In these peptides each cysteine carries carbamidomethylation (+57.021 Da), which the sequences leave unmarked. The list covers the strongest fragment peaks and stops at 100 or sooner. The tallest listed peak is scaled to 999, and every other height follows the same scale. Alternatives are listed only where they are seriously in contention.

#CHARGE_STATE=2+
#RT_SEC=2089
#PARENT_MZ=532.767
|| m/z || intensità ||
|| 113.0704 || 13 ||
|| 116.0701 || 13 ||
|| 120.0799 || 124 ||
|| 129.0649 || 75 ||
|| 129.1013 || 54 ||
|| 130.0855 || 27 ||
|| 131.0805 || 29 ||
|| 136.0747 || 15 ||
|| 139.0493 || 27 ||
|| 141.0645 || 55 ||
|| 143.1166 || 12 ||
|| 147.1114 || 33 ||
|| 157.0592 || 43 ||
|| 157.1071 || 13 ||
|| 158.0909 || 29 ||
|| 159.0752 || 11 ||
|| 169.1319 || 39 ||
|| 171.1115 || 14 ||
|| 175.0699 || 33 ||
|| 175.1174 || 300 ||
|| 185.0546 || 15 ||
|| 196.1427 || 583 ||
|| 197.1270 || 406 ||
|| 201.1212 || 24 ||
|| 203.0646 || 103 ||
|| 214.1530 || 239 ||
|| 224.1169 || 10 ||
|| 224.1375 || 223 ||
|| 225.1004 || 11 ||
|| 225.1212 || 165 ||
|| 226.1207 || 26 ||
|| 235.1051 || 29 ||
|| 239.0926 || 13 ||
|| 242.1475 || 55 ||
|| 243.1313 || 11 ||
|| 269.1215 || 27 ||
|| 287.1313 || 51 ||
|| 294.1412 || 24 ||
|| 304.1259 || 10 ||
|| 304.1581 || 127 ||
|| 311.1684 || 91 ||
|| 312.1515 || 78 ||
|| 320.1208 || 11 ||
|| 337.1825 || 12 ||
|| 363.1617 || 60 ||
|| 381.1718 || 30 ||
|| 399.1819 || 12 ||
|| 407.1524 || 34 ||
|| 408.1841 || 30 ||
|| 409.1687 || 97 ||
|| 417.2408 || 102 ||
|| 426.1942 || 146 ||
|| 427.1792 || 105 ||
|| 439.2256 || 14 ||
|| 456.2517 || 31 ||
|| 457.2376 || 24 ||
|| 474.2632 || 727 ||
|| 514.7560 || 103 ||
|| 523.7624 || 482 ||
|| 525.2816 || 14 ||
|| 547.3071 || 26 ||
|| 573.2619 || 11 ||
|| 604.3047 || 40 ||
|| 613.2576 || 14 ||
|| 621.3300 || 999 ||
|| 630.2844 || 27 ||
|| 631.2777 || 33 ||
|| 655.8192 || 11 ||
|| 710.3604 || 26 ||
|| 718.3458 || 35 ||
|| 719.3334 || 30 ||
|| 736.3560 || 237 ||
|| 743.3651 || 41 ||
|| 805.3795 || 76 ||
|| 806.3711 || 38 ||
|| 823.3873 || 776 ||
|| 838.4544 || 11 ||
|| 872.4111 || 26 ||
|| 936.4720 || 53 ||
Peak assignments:
y1 +R 175.1174
y2 +E 304.1581
y3 +L 417.2408
y4 +G 474.2632
y5 +F 621.3300
y5²⁺ 311.1684
y6 +D 736.3560
y7 +S 823.3873
y8 +L 936.4720
b2 +QL 242.1475
y1-H2O 157.1071
y1-NH3 158.0909
y2-NH3 287.1313
y4-H2O 456.2517
y4-NH3 457.2376
y5-NH3 604.3047
y6-H2O 718.3458
y6-NH3 719.3334
y7-H2O 805.3795
b2-H2O 224.1375
b2-NH3 225.1212
b3-NH3 312.1515
b4-H2O 426.1942
b4-NH3 427.1792
b5-H2O 573.2619
b6-H2O 630.2844
b7-H2O 743.3651
b8-H2O 872.4111
a2 214.1530
parent-H2O²⁺ 523.7624
int(GL-CO) 143.1166
int(GL) 171.1115
int(SD-CO) 175.0699
int(SD-H2O) 185.0546
int(LS) 201.1212
int(SD) 203.0646
int(LE) 243.1313
int(DFG) 320.1208
int(SDFG) 407.1524
Imm-F 120.0799
Candidate: QLSDFGLER [0.99]
Modifications: none
Protein: Spindle and kinetochore-associated protein 3 (SKA3, Q8IX90)
Precursor neutral mass: 1063.519 Da

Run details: Biological source: Homo sapiens. Acquired with HCD fragmentation.